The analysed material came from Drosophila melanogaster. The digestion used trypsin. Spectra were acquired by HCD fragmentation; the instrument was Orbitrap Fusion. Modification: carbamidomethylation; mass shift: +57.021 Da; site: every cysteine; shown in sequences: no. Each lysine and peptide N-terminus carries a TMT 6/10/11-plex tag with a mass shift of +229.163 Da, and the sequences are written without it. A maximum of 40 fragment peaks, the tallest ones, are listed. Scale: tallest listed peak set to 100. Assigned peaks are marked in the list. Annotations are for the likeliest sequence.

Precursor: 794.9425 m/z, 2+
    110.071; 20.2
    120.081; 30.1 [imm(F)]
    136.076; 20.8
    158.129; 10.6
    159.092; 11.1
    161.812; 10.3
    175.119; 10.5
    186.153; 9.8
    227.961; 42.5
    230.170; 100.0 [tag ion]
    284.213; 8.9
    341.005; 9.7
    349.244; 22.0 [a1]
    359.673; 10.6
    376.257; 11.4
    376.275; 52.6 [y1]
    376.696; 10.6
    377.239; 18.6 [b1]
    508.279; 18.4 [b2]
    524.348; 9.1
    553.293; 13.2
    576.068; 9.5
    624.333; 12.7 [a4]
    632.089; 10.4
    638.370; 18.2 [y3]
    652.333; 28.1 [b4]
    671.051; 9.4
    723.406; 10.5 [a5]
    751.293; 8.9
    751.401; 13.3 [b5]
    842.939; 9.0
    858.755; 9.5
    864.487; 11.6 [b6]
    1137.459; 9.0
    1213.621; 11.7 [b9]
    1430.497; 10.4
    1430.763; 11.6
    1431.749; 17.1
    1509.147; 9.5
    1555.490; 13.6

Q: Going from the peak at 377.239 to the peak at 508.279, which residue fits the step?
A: Gap: 131.040 | Match: methionine (M) | Residue mass: 131.040

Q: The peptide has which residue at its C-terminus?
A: K, that is, lysine.

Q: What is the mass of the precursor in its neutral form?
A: From (m/z − 1.00728) × 2 we get 1587.870 Da.

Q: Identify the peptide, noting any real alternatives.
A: FMGSVLSFDK
Confidence: very high
Lower-ranked matches: none

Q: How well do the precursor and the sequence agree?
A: The mass error is -2.0 ppm, as the calculated m/z is 794.9441.

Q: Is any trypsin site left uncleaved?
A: None.

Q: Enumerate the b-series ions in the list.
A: b1, b2, b4, b5, b6 and b9.